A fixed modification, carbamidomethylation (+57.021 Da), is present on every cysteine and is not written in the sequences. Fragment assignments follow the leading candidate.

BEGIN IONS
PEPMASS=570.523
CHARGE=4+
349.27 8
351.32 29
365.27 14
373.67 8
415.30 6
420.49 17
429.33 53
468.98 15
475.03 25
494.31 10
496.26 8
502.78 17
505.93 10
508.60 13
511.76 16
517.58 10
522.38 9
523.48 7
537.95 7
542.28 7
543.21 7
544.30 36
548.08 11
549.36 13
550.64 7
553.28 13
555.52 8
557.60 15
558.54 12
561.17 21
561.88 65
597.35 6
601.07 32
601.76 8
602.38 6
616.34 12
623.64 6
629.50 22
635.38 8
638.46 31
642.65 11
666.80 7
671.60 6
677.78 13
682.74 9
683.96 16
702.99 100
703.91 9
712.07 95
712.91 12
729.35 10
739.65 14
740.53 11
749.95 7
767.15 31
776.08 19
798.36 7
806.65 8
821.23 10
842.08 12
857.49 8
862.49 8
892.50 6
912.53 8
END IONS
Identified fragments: 349.27 [y3], 365.27 [b6^2], 429.33 [b7^2], 496.26 [y4], 502.78 [b8^2], 517.58 [y9^2 or y13^3], 561.88 [b14^3], 597.35 [y5], 616.34 [b5], 638.46 [y11^2], 712.07 [y12^2], 729.35 [b6], 749.95 [b12^2], 776.08 [y13^2], 806.65 [b13^2], 842.08 [b14^2], 857.49 [b7], 892.50 [b15^2]
Best hit: DDDRNIQFELDHLATFSSR (confident, 99%)
Modifications: none; Monoisotopic mass: 2278.0614 Da; Intensity explained: 36%; Bond coverage: 9 of 18; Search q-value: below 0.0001; Neutral mass: 2278.063 Da; Residues whose order the peaks leave open: D1-N5, E9-H12, S17-R19

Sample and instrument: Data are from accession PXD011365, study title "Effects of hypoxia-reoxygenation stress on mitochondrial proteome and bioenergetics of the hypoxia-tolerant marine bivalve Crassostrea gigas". The specimen is from Magallana gigas. The proteins underwent trypsin digestion. Fragment masses are of low resolution, good to about 0.5 m/z.